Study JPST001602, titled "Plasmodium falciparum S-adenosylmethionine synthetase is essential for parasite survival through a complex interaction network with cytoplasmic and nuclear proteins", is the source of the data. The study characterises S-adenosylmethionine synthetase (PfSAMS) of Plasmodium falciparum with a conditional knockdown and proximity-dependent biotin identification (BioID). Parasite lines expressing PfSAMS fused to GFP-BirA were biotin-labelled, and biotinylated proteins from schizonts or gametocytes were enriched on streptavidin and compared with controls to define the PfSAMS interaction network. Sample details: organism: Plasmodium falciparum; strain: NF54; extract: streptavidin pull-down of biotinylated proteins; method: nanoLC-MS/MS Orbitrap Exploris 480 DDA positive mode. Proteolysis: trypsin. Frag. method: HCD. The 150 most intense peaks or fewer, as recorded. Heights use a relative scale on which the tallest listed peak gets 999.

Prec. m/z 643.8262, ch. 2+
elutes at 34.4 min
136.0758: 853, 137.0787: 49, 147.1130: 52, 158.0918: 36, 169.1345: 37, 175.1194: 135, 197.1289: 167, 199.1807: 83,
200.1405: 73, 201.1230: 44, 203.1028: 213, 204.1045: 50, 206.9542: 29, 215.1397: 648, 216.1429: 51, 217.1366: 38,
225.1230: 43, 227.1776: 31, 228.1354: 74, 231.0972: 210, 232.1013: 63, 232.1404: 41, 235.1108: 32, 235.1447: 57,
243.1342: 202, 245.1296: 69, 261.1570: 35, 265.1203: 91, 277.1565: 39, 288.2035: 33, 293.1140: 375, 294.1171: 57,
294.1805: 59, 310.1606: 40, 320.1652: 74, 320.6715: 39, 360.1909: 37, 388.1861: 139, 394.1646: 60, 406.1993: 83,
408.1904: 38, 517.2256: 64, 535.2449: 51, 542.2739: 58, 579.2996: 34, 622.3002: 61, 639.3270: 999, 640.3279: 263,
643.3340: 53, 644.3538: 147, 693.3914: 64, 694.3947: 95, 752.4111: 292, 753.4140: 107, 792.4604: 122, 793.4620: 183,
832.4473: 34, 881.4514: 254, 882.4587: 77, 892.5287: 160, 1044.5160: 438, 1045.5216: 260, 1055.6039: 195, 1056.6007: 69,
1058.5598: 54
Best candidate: EIYELPFYGR
Est. probability: 0.99
Next best: none
Modified residues: none
Explained intensity: 69%
Backbone bonds with an ion: 8 of 9
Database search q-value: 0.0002
Fragment assignments: 136.0758 immonium Y, 137.0787 immonium Y 13C, 158.0918 y1-NH3, 175.1194 y1, 215.1397 a2, 216.1429 a2 13C, 225.1230 b2-H2O, 232.1404 y2, 243.1342 b2, 245.1296 internal-PF, 265.1203 internal-YE-CO, 277.1565 internal-IY, 293.1140 internal-YE, 294.1171 internal-YE 13C, 320.1652 y5^2, 388.1861 b3-H2O, 406.1993 b3, 408.1904 internal-PFY, 517.2256 b4-H2O, 535.2449 b4, 542.2739 y4, 579.2996 y9^2, 622.3002 y5-NH3, 639.3270 y5, 640.3279 y5 13C, 752.4111 y6, 753.4140 y6 13C, 881.4514 y7, 882.4587 y7 13C, 1044.5160 y8, 1045.5216 y8 13C